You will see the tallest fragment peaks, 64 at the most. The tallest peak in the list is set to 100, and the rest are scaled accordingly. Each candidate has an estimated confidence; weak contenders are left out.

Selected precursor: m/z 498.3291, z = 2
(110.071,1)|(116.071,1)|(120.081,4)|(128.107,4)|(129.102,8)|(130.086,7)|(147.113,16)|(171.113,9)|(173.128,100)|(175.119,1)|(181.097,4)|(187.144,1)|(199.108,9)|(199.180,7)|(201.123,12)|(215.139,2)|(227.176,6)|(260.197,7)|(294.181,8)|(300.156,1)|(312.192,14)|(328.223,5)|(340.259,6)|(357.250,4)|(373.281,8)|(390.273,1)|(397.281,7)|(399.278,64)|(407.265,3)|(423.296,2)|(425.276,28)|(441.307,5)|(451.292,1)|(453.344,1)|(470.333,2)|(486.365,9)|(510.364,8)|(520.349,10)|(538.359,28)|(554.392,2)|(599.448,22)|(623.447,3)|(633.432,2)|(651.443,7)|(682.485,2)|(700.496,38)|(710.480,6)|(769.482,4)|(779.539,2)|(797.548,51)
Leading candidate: IGLELPILK
Match confidence: 90%
Formula: C48H86N10O12 | Calculated monoisotopic mass: 994.6427 Da | Error: +1.0 ppm | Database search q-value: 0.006 | Precursor neutral mass: 994.644 Da
Labelled peaks:
(110.071,1) <unassigned>|(116.071,1) <unassigned>|(120.081,4) <unassigned>|(128.107,4) <unassigned>|(129.102,8) <y1-18>|(130.086,7) <y1-17>|(147.113,16) <y1>|(171.113,9) <b2>|(173.128,100) <unassigned>|(175.119,1) <unassigned>|(181.097,4) <unassigned>|(187.144,1) <unassigned>|(199.108,9) <unassigned>|(199.180,7) <unassigned>|(201.123,12) <unassigned>|(215.139,2) <unassigned>|(227.176,6) <unassigned>|(260.197,7) <y2>|(294.181,8) <unassigned>|(300.156,1) <unassigned>|(312.192,14) <unassigned>|(328.223,5) <unassigned>|(340.259,6) <unassigned>|(357.250,4) <unassigned>|(373.281,8) <y3>|(390.273,1) <unassigned>|(397.281,7) <unassigned>|(399.278,64) <unassigned>|(407.265,3) <unassigned>|(423.296,2) <unassigned>|(425.276,28) <unassigned>|(441.307,5) <unassigned>|(451.292,1) <unassigned>|(453.344,1) <unassigned>|(470.333,2) <y4>|(486.365,9) <unassigned>|(510.364,8) <unassigned>|(520.349,10) <unassigned>|(538.359,28) <unassigned>|(554.392,2) <unassigned>|(599.448,22) <unassigned>|(623.447,3) <unassigned>|(633.432,2) <unassigned>|(651.443,7) <unassigned>|(682.485,2) <unassigned>|(700.496,38) <unassigned>|(710.480,6) <unassigned>|(769.482,4) <unassigned>|(779.539,2) <unassigned>|(797.548,51) <unassigned>

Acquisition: The sample was digested using trypsin. MS instrument: Orbitrap Exploris 480 | fragmentation: HCD.